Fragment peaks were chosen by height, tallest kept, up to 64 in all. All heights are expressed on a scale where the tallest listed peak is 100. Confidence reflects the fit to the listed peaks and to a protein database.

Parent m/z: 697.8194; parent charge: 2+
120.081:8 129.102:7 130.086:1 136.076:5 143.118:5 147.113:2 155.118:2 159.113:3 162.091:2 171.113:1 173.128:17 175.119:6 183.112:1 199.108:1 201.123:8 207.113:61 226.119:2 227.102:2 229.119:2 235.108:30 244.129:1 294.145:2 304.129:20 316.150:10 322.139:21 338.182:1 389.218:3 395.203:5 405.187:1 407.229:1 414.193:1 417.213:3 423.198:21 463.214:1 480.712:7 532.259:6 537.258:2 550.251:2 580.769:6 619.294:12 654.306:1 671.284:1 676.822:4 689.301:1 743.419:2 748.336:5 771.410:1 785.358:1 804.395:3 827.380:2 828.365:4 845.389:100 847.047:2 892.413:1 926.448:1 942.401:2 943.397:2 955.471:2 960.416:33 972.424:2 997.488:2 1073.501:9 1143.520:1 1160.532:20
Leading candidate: SFSIDPESHGYR
Confidence: 0.99
Modified residues: none; Chemical formula: C61H87N17O21; Monoisotopic mass: 1393.6262 Da; Matched intensity: 89%; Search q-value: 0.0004; Species: Dicentrarchus labrax; Cleavage: one end was not made by the enzyme
Fragment annotation:
y7 845.389
a2 207.113
y8 960.416
b2 235.108
y7(2+) 423.198
b3 322.139
b3-H2O 304.129
y10 1160.532
int SI-CO 173.128
y5 619.294
int SID 316.150
y9 1073.501
Imm-F 120.081
int SI 201.123
y8(2+) 480.712
y1 175.119
y4 532.259
y10(2+) 580.769
Imm-Y 136.076
y3 395.203
y6 748.336
y7-NH3 828.365
b4-H2O 417.213
y7-H2O 827.380
y8-NH3 943.397
int PE 227.102
b5 550.251
a3 294.145
int ID 229.119
y8-H2O 942.401
y9(2+) 537.258
y11(2+) 654.306
int PE-CO 199.108
y2 338.182
y7-H2O(2+) 414.193
prec-NH3(2+) 689.301
int SI-H2O 183.112

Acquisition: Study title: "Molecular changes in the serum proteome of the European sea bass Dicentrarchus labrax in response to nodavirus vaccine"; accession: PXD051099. The sample is from Dicentrarchus labrax. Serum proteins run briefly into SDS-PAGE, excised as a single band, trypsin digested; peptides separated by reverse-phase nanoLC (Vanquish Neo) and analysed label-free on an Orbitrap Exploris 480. Experimental condition: material: blood serum. The sample was digested using trypsin. Recorded on Orbitrap Exploris 480.